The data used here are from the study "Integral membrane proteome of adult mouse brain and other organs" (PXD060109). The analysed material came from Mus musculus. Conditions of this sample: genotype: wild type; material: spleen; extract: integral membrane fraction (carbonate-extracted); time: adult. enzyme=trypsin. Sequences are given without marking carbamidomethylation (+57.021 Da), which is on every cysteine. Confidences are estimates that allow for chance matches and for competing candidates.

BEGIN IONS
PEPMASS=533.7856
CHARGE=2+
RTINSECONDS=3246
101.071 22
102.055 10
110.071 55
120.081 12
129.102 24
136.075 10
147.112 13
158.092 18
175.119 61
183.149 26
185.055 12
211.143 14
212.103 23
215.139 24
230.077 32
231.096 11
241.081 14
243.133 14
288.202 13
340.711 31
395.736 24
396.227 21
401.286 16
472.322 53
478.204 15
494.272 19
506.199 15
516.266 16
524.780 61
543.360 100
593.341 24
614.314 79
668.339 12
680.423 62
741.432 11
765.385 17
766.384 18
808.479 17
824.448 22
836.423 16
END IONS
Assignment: EEQHAALLR
How sure: very high
Modified residues: none
Calculated mass: 1065.5567 Da
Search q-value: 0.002
Protein: Spectrin alpha chain, erythrocytic 1 (Spta1, P08032)
Position in protein: 2003-2011
Species: Mus musculus
Precursor neutral mass: 1065.557 Da
Cleavage: one end was not made by the enzyme
Ion assignments:
imm. Q	101.071
a(1)+	102.055
imm. H	110.071
y(1)-NH3+	158.092
y(1)+	175.119
a(2)+	231.096
b(2)-H2O+	241.081
y(2)+	288.202
y(6)++	340.711
y(7)-NH3++	396.227
y(3)+	401.286
y(4)+	472.322
b(4)-H2O+	506.199
precursor-H2O++	524.780
y(5)+	543.360
y(6)+	680.423
y(7)+	808.479